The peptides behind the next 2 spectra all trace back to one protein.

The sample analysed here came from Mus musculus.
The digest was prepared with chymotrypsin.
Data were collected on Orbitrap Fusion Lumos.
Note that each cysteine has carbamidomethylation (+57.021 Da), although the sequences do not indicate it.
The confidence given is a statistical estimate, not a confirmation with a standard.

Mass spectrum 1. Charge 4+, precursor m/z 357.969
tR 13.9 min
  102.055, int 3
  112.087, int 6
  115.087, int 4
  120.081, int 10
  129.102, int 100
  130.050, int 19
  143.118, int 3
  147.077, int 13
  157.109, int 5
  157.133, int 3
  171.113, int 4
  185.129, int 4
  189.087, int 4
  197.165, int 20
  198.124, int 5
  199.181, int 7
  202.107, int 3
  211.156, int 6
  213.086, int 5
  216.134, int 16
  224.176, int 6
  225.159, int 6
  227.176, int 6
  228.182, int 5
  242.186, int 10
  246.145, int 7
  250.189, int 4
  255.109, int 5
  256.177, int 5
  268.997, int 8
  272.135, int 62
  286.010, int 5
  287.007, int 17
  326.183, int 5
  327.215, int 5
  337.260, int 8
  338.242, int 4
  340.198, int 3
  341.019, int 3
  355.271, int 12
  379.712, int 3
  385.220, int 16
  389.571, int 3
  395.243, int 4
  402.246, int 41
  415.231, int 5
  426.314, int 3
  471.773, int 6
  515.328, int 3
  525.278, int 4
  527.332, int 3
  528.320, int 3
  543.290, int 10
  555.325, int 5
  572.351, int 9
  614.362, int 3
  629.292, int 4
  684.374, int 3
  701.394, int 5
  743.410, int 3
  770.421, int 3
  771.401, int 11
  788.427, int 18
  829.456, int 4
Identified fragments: 102.055 immonium E, 112.087 immonium R-NH3, 130.050 y1-NH3, 147.077 y1, 224.176 b2-H2O, 225.159 b2-NH3, 242.186 b2, 246.145 y2, 327.215 GIR internal, 337.260 b3-H2O, 338.242 b3-NH3, 355.271 b3, 385.220 y3-NH3, 395.243 b11(3+), 402.246 y3, 515.328 y4, 555.325 y5-NH3, 572.351 y5, 684.374 y6-NH3, 701.394 y6, 770.421 y7-H2O, 771.401 y7-NH3, 788.427 y7
Best hit: KLLASKSEGIRVQ, probability 0.99

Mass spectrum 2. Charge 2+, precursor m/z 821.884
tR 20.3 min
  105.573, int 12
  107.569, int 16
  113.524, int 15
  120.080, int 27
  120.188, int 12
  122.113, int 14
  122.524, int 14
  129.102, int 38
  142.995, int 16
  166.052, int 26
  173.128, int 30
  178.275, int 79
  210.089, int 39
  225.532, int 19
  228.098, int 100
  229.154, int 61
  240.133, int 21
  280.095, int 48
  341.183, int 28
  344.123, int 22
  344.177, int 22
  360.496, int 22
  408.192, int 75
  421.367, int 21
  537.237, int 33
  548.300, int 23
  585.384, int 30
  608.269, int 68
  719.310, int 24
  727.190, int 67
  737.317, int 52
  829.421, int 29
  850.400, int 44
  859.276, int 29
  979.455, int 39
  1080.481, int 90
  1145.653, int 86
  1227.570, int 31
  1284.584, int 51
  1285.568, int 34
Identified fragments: 120.080 immonium F, 166.052 y1, 228.098 b3-H2O, 280.095 y2, 341.183 b4-H2O, 408.192 y3, 537.237 y4, 608.269 y5, 719.310 y6-H2O, 737.317 y6, 850.400 y7, 979.455 y8, 1080.481 y9, 1227.570 y10, 1284.584 y11
Best hit: ASSLGFTEIEAEKNM(+15.99), probability 0.99

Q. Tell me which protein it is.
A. Lipopolysaccharide-responsive and beige-like anchor protein (Lrba, Q9ESE1).